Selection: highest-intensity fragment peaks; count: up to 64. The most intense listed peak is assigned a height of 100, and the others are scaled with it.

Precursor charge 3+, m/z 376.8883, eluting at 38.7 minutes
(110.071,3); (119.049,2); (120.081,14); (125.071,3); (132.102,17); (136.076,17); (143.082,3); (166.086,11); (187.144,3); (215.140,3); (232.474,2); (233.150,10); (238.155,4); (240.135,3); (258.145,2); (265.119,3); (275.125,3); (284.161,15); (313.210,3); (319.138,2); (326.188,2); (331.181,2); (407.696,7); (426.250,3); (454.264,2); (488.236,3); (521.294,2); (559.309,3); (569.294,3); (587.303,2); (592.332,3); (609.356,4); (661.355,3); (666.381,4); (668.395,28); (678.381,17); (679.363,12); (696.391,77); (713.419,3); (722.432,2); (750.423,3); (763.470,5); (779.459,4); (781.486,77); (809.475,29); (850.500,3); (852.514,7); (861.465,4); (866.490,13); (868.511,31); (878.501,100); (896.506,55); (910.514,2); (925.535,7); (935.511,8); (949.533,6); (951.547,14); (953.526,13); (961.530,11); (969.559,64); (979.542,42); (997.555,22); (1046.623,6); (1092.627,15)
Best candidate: RPRAGASISTL, probability 99%
Modified residues: none
Theoretical neutral mass: 1127.6411 Da
Explained intensity: 61%
Cleavages seen: 5 of 10
Precursor neutral mass: 1127.643 Da
Fragment ions:
* 132.10 = y1
* 215.14 = y2-18
* 233.15 = y2
* 521.29 = b5-17
* 592.33 = b6-17
* 609.36 = b6
* 668.40 = a7
* 678.38 = b7-18
* 679.36 = b7-17
* 696.39 = b7
* 809.48 = b8
* 868.51 = a9
* 878.50 = b9-18
* 896.51 = b9
* 969.56 = a10
* 979.54 = b10-18
* 997.56 = b10

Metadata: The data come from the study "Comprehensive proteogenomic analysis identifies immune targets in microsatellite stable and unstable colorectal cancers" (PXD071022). The biological source of the sample is Homo sapiens. Sample conditions: material: primary tumor tissue (colon); clinical group: colorectal adenocarcinoma; extract: HLA class I peptides (W6/32 immunoprecipitation). The peptides under study were measured in the absence of a protease digestion step. Spectra were acquired on Orbitrap Ascend.